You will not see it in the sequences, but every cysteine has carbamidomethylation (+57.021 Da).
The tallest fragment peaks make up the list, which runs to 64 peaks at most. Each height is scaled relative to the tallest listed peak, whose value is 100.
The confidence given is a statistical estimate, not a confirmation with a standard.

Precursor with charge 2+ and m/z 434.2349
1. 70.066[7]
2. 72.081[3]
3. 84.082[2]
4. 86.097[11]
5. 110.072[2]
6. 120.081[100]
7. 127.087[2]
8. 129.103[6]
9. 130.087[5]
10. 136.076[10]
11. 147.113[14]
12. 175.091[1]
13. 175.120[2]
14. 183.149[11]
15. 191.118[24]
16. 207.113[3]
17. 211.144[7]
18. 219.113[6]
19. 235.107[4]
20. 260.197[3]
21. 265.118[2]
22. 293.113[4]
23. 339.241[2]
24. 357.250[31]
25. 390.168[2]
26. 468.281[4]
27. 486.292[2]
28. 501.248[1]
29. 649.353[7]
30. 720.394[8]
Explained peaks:
147.113 → y1
260.197 → y2
357.250 → y3
486.292 → y4
649.353 → y5
720.394 → y6
219.113 → b2
129.103 → y1-H2O
130.087 → y1-NH3
339.241 → y3-H2O
468.281 → y4-H2O
191.118 → a2
183.149 → int. PI-CO
207.113 → int. AY-CO
211.144 → int. PI
235.107 → int. AY
265.118 → int. YE-CO
293.113 → int. YE
390.168 → int. YEP
70.066 → imm P
84.082 → imm K-NH3
86.097 → imm L/I
120.081 → imm F
136.076 → imm Y
Sequence: FAYEPIK [confident, 99%]
PTMs: none; Elemental formula: C43H62N8O11; Error: +1.7 ppm; Cleavages seen: 6 of 6; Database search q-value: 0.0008; Source protein: Ubiquitin-like modifier-activating enzyme 5 (uba-5, P91430); Protein's organism: Caenorhabditis elegans; Precursor neutral mass: 866.455 Da

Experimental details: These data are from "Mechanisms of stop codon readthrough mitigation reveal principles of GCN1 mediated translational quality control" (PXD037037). The study's record names Caenorhabditis elegans and Homo sapiens. Digestion of the proteins employed trypsin. MS instrument: Q Exactive HF | fragmentation: HCD.